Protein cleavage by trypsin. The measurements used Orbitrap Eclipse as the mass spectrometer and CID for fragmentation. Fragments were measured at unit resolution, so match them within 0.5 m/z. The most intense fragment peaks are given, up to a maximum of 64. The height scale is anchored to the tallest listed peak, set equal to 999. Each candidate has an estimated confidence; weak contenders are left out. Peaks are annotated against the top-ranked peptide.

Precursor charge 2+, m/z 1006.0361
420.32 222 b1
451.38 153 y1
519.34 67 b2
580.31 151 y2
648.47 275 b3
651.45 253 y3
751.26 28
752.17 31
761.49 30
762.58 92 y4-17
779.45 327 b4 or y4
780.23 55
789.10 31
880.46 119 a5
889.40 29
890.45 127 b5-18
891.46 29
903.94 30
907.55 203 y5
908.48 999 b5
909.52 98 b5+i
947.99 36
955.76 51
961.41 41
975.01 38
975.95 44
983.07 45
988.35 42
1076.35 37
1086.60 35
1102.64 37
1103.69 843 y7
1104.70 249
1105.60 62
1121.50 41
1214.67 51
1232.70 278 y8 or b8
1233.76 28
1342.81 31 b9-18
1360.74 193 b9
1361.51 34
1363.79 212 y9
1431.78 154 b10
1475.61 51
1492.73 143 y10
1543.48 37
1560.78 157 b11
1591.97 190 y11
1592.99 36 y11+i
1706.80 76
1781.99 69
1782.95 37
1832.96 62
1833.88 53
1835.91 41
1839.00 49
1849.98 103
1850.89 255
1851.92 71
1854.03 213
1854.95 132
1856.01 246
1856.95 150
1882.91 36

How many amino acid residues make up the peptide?
Residues: 12.

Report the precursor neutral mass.
Evaluating 2 × (m/z − 1.00728) gives 2010.058 Da.

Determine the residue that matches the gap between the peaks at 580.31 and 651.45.
That is a gap of 71.14, so it matches alanine (A) (residue mass 71.04).

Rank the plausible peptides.
1. [+304.2071]-DVEMEPVQQAEK[+304.2071] (99%)